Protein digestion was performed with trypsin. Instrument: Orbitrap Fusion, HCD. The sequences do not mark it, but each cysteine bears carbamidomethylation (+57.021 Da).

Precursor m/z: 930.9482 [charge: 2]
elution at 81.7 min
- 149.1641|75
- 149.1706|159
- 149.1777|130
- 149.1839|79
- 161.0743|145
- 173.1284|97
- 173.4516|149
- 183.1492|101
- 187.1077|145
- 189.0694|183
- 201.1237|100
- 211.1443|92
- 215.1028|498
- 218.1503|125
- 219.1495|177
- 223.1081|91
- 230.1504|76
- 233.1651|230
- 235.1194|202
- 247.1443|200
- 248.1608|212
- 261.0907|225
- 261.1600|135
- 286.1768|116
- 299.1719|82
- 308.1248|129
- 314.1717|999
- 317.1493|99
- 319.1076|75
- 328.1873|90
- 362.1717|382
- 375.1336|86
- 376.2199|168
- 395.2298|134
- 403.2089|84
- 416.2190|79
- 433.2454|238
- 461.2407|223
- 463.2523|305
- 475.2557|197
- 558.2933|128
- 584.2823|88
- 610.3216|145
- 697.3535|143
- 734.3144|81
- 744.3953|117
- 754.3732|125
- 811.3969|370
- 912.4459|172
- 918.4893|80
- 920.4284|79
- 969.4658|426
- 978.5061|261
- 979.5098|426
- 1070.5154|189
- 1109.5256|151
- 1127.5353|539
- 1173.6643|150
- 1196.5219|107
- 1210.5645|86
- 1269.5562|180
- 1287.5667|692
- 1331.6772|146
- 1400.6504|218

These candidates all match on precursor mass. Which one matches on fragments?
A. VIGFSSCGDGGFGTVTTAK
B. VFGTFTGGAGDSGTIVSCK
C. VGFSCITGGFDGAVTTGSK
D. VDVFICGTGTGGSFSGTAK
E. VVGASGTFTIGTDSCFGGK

The answer is D. How many b and y ions match? 1 for A, 1 for B, 1 for C, 16 for D and 1 for E.

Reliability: 0.99
Peak assignments: 218.15 (y2) | 376.22 (y4) | 463.25 (y5) | 610.32 (y6) | 697.35 (y7) | 754.37 (y8) | 811.40 (y9) | 912.45 (y10) | 969.47 (y11) | 1070.52 (y12) | 1127.54 (y13) | 1287.57 (y14) | 1400.65 (y15) | 215.10 (b2) | 314.17 (b3) | 461.24 (b4) | 201.12 (y2-NH3) | 1109.53 (y13-H2O) | 1269.56 (y14-H2O) | 187.11 (a2) | 286.18 (a3) | 433.25 (a4) | 219.15 (int(VF-CO)) | 233.17 (int(FI-CO)) | 247.14 (int(VF)) | 261.16 (int(FI)) | 319.11 (int(CGT)) | 362.17 (int(DVF)) | 475.26 (int(DVFI))